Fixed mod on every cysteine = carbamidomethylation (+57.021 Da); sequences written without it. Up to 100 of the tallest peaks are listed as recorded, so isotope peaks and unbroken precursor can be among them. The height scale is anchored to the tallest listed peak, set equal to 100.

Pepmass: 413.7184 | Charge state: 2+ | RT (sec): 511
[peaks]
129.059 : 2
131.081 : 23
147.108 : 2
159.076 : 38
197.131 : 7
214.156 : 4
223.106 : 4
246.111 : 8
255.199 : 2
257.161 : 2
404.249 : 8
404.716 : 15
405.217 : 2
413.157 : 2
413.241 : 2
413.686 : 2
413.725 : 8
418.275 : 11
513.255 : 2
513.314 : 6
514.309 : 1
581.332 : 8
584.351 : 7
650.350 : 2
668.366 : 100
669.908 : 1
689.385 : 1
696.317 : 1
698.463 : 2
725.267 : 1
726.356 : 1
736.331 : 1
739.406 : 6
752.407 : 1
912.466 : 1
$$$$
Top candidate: SASYASLK
P(correct): 90%
Elemental formula: C36H59N9O13; Monoisotopic mass: 825.4232 Da; Mass error: -1.2 ppm; Explained intensity: 77%; Order not shown by the fragments: A5-K8
Fragment ions: 131.081 a2, 159.076 b2, 246.111 b3, 404.716 precursor-H2O++, 405.217 precursor-H2O++ 13C, 413.725 precursor++, 418.275 y4, 581.332 y5, 650.350 y6-H2O, 668.366 y6, 739.406 y7

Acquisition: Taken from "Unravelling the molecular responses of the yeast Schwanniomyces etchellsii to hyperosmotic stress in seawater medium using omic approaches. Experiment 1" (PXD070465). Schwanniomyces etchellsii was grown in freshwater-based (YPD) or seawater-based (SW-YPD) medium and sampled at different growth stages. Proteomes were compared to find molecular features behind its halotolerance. Conditions of this sample: organism: Schwanniomyces etchellsii; strain: CECT 11406; material: yeast cells. For digestion, trypsin was used. MS instrument: TripleTOF 6600+.